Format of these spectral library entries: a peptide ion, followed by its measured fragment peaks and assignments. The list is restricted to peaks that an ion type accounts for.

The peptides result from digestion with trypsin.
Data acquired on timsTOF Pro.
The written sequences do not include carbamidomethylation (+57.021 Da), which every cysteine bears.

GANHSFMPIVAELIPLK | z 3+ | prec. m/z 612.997
357.246 720 y3
421.684 123 b8 2+
449.182 217 b5-H2O
467.191 296 b5
470.332 355 y4
583.407 154 y5
712.453 312 y6
745.299 999 b7
783.491 398 y7
882.557 259 y8
955.433 345 b9
Certainty: 99%